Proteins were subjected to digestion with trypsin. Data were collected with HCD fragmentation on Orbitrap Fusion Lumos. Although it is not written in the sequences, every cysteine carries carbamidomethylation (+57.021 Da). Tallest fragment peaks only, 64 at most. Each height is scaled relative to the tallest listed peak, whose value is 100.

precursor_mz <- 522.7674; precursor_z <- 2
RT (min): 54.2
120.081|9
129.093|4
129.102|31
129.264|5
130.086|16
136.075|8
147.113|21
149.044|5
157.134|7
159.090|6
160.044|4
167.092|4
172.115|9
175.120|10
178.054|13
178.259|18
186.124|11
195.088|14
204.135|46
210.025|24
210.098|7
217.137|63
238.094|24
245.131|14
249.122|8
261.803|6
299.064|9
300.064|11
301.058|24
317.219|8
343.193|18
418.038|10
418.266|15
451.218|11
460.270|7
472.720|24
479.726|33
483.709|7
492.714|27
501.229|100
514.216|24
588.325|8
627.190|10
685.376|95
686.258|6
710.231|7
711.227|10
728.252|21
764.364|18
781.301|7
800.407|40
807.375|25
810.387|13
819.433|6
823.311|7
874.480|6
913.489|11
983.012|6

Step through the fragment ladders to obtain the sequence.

A neutral mass of 1043.520 Da follows from the precursor at m/z 522.7674 with charge 2+.

y-ion ladder, read starting at the C-terminus, from H2O plus a proton (19.018):
y1 175.120: +156.102 = R
y3 460.270: +285.150 = possibly E + R, or V + W (order not shown)
y4 588.325: +128.055 = Q
y5 685.376: +97.051 = P
y6 800.407: +115.031 = D
y7 913.489: +113.082 = L/I
End of the y ladder to MH+: 131.04 = M

That gives MLDPQ[285.150 Da]R; these steps do not settle the rest. Read L as L or I.

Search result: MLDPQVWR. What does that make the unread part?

The gap of 285.150 is VW, calculated 285.148.
Peptide mass: 1043.522 Da (calculated).

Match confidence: almost certain, 99%
Fragment assignments: 159.090 = W immonium, 175.120 = y1, 217.137 = a2, 245.131 = b2, 343.193 = y5++, 460.270 = y3, 588.325 = y4, 685.376 = y5, 800.407 = y6, 913.489 = y7